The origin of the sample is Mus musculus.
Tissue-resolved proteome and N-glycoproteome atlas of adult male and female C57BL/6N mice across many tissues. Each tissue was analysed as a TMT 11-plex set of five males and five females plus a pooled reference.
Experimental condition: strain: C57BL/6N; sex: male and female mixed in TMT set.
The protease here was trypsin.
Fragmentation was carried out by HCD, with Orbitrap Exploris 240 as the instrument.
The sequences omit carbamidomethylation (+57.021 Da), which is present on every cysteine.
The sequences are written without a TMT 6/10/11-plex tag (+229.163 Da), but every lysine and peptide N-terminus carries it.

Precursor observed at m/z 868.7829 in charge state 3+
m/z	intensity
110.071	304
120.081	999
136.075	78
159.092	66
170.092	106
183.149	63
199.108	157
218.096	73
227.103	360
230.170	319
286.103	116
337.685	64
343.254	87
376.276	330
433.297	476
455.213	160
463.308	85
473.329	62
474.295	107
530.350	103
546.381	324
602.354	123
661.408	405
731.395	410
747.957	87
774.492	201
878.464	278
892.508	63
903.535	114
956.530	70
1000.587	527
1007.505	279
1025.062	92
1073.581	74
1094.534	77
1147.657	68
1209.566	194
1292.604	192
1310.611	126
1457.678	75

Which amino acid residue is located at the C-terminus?
The residue is lysine (K).

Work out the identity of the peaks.
120.081 -> immonium F; 199.108 -> internal PE-CO; 227.103 -> internal PE; 230.170 -> intact tag; 343.254 -> b1; 376.276 -> y1; 433.297 -> y2; 455.213 -> internal PEID; 474.295 -> b2; 546.381 -> y3; 602.354 -> b3; 661.408 -> y4; 731.395 -> b4; 774.492 -> y5; 878.464 -> b5; 903.535 -> y6; 1000.587 -> y7; 1007.505 -> b6; 1094.534 -> b7; 1147.657 -> y8; 1209.566 -> b8; 1292.604 -> b9-H2O; 1310.611 -> b9; 1457.678 -> b10

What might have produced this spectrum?
IMQEFESDTFFPEIDLGK
How sure: 99%

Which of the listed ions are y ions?
y1, y2, y3, y4, y5, y6, y7 and y8.